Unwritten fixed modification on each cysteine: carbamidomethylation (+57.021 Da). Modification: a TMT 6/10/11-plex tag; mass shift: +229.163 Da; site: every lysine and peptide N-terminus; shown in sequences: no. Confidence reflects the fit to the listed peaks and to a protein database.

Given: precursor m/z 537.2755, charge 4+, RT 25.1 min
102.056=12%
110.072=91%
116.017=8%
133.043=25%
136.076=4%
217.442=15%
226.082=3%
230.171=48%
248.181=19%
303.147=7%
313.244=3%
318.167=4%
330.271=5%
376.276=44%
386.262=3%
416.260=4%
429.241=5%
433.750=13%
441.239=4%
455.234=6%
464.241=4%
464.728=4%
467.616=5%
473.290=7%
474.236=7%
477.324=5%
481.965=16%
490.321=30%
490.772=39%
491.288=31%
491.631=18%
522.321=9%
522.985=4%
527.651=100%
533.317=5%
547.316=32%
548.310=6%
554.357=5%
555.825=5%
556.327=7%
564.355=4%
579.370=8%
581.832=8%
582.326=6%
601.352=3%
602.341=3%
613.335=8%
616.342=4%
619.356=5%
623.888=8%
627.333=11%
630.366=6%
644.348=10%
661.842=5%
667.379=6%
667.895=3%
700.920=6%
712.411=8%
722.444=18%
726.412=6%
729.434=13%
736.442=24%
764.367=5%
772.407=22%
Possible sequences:
1. AVETVHNLCCNENK (prob. 99%)
Mods: only the fixed ones | Calculated monoisotopic mass: 2145.0713 Da | Error: +0.8 ppm | Matched intensity: 45% | Bonds covered: 9 of 13 | Order taken from the database: A1-T4, C10-N11
Fragment matches: 102.056 is E immonium, 110.072 is H immonium, 133.043 is C(cam) immonium, 230.171 is intact tag, 376.276 is y1, 433.750 is b6(2+), 473.290 is y2-NH3, 490.321 is y2, 490.772 is b7(2+), 547.316 is b8(2+), 601.352 is y3-H2O, 602.341 is y3-NH3, 619.356 is y3, 627.333 is b9(2+), 630.366 is b4, 729.434 is b5, 764.367 is b11(2+)

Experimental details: Biological source: Rattus norvegicus. The sample: material: adenohypophysis; multiplexed conditions: negative control and GnRH (gonadorelin) treated. Proteins were subjected to digestion with trypsin. The spectra come from Q Exactive HF, and fragmentation was by HCD.